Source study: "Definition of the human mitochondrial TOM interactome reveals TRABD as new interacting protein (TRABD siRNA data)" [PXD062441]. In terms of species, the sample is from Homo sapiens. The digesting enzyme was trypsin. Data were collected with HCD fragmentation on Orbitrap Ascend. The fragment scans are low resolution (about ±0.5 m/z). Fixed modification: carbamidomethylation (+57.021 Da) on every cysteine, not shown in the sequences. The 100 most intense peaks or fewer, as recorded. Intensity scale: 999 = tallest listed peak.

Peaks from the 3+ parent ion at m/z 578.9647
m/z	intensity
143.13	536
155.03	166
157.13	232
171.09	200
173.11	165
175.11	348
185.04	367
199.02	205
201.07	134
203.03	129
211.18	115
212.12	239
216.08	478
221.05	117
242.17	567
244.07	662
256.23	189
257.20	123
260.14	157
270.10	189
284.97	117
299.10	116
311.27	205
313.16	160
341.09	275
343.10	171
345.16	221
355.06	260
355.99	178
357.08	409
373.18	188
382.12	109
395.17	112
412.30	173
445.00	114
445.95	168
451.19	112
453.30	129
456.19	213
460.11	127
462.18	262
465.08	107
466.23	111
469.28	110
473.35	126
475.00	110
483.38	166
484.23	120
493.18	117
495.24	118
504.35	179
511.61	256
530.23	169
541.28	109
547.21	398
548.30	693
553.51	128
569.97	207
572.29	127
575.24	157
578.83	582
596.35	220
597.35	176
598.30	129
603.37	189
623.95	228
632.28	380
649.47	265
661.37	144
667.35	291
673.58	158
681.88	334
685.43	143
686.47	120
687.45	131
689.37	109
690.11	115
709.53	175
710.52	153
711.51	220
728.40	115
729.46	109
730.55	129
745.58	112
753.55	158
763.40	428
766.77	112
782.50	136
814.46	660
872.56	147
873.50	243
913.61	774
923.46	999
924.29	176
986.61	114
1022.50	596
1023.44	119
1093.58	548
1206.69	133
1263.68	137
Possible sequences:
#1 TTGLVGLAVCNTPHER(+10) (prob. 0.99)
PTMs: a heavy SILAC label on R16; Molecular formula: C66[13C]6H121N19[15N]4O24S; Calculated monoisotopic mass: 1733.8758 Da; Mass error: -2.0 ppm; Share of listed intensity explained: 34%; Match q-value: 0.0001; From protein: NADH dehydrogenase [ubiquinone] 1 alpha subcomplex subunit 5 (NDUFA5, Q16718); Location: 8-23; Taxon: Homo sapiens; Residues the ladder does not order: none
Assignments: [(185.04, "y1"), (451.19, "y3"), (548.30, "y4"), (649.47, "y5"), (763.40, "y6"), (923.46, "y7"), (1022.50, "y8"), (1093.58, "y9"), (547.21, "y9++"), (1206.69, "y10"), (1263.68, "y11"), (632.28, "y11++"), (681.88, "y12++"), (203.03, "b2"), (260.14, "b3"), (373.18, "b4"), (357.08, "b8++"), (711.51, "b14++"), (242.17, "b3-H2O"), (175.11, "a2"), (924.29, "y7 iso1"), (1023.44, "y8 iso1")]